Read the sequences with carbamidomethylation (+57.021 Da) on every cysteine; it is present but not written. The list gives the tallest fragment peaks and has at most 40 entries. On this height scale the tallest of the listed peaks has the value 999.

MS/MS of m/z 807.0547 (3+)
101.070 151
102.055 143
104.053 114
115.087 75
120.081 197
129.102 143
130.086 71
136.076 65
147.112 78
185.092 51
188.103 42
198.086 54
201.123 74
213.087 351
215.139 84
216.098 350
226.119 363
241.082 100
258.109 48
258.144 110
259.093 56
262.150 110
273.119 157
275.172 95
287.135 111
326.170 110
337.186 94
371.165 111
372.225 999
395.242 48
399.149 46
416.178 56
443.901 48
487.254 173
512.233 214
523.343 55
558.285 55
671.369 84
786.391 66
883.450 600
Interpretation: NTGIQSFITGQEEMPDIADPQK - 0.90
Modifications: none; Share of listed intensity explained: 88%; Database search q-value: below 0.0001; Precursor neutral mass: 2418.142 Da
Assignments:
101.07	Imm-Q
102.06	Imm-E
104.05	Imm-M
120.08	Imm-F
129.10	y1-H2O
130.09	y1-NH3
147.11	y1
185.09	int. PD-CO
188.10	a2
198.09	b2-H2O
213.09	int. PD
215.14	int. IT
216.10	b2
226.12	int. PQ
241.08	int. EE-H2O
258.11	int. QE
258.14	y2-NH3
259.09	int. EE
273.12	b3
275.17	y2
287.14	int. TGQ
326.17	int. PDI
372.23	y3
416.18	int. TGQE
487.25	y4
512.23	int. PDIAD
558.29	y5
671.37	y6
786.39	y7
883.45	y8

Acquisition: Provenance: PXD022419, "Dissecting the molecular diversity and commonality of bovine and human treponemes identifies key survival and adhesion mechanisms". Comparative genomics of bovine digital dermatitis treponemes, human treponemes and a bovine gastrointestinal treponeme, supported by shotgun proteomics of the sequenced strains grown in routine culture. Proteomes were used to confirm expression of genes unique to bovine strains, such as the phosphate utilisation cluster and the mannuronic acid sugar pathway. Protein cleavage by trypsin. The instrument was Q Exactive.